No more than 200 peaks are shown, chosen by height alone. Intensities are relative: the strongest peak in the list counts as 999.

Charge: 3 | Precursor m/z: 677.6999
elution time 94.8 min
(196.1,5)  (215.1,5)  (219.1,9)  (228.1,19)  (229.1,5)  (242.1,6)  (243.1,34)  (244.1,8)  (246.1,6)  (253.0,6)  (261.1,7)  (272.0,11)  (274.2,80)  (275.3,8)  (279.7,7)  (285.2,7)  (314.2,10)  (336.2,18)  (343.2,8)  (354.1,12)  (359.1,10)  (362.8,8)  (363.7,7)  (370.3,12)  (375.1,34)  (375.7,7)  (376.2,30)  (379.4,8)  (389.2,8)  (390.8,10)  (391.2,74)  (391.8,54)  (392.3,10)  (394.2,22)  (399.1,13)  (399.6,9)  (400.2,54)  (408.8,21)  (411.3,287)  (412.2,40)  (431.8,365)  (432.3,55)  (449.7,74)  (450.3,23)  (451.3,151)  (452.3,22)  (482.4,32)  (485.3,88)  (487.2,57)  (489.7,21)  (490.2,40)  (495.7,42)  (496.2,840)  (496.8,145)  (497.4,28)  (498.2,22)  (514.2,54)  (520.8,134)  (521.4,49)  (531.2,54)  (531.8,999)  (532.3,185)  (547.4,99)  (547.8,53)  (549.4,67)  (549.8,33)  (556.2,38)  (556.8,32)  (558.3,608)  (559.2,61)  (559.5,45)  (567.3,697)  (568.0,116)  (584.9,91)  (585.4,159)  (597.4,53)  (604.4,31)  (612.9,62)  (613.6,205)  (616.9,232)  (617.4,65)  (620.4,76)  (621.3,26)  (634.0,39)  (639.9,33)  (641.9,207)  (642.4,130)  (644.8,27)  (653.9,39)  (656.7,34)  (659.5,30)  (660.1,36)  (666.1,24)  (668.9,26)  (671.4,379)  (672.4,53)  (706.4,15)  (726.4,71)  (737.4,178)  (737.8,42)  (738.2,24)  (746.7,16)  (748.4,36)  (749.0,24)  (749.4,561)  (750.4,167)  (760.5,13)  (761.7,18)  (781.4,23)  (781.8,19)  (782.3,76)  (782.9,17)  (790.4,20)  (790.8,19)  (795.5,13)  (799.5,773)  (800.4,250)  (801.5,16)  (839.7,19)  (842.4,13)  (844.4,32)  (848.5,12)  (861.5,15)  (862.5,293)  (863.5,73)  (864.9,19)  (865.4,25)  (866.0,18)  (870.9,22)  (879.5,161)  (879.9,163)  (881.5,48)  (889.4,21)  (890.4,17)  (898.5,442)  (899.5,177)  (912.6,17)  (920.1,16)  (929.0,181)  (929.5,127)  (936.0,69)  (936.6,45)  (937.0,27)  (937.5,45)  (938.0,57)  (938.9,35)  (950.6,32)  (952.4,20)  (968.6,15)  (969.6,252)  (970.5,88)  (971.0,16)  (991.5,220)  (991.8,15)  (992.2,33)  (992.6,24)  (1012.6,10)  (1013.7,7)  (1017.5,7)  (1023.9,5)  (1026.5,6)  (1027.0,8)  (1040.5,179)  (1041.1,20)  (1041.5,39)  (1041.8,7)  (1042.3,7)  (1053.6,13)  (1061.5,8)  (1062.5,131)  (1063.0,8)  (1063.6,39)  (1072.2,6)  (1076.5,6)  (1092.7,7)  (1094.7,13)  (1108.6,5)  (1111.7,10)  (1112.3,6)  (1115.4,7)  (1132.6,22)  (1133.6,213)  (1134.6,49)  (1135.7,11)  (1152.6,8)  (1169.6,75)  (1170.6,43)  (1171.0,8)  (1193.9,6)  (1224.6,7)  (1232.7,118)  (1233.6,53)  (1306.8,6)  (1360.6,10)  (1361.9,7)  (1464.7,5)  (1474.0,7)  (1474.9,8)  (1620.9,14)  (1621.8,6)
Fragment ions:
| m/z | ion |
|---|---|
| 274.2 | y2 |
| 394.2 | y3-NH3 |
| 411.3 | y3 |
| 412.2 | y3 isotope |
| 431.8 | b5++ |
| 449.7 | y7++ |
| 485.3 | y8++ |
| 496.2 | b6++ |
| 520.8 | y9++ |
| 531.8 | b7++ |
| 558.3 | y4 |
| 559.2 | y4 isotope |
| 567.3 | b8++ |
| 585.4 | y10++ |
| 616.9 | b9++ |
| 620.4 | b3 |
| 621.3 | b3 isotope |
| 641.9 | y11++ |
| 671.4 | y5 |
| 672.4 | y5 isotope |
| 737.4 | b11++ |
| 749.4 | b4 |
| 750.4 | b4 isotope |
| 799.5 | y6 |
| 800.4 | y6 isotope |
| 844.4 | b5-H2O |
| 862.5 | b5 |
| 863.5 | b5 isotope |
| 879.9 | b13++ |
| 898.5 | y7 |
| 899.5 | y7 isotope |
| 929.0 | b14++ |
| 969.6 | y8 |
| 970.5 | y8 isotope |
| 991.5 | b6 |
| 1040.5 | y9 |
| 1062.5 | b7 |
| 1133.6 | b8 |
| 1134.6 | b8 isotope |
| 1169.6 | y10 |
| 1170.6 | y10 isotope |
| 1232.7 | b9 |
| 1233.6 | b9 isotope |
Sequence: (+304.21)-AEDELEAAVQIFHVR
Reliability: 99%
Precursor mass error: +1.0 ppm
Cleavage: one end was not made by the enzyme
Order not shown by the fragments: A1-D3

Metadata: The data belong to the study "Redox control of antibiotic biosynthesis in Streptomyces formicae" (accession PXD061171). The sample comes from Streptomyces formicae. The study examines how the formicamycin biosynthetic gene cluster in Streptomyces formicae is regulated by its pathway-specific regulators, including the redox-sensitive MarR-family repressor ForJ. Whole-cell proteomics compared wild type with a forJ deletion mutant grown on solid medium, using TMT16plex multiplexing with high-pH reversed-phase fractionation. Sample details: material: whole-cell biomass; medium: SFM agar; time: 5 days growth. Enzymatic digestion was performed using trypsin. Instrument used: Orbitrap Eclipse. Fragmentation used: CID. Fragment masses are of low resolution, good to about 0.5 m/z.